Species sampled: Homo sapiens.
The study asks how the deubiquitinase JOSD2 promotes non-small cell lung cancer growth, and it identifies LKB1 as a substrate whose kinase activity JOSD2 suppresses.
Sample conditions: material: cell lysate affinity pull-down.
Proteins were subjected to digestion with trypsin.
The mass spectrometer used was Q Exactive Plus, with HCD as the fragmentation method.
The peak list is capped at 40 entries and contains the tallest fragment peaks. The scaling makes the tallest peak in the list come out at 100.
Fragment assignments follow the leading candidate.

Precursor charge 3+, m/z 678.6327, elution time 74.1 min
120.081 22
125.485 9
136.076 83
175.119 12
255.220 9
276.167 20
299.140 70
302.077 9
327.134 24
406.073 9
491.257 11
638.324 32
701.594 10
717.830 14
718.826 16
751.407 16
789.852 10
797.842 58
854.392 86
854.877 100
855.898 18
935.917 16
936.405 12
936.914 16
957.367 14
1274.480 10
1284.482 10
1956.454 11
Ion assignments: Imm-F 120.081, Imm-Y 136.076, y1 175.119, y2 276.167, a2 299.140, b2 327.134, y4 491.257, y5 638.324, y12++ 717.830, y6 751.407, y13++ 797.842, y14++ 854.392, y15++ 935.917
Candidates, best first:
1. YYLC(cam)GFC(cam)PAELFTNTR + a sodium ion in place of a proton (+21.982 Da) (site open)	good, 90%
Organism: Homo sapiens
Measured neutral mass: 2032.876 Da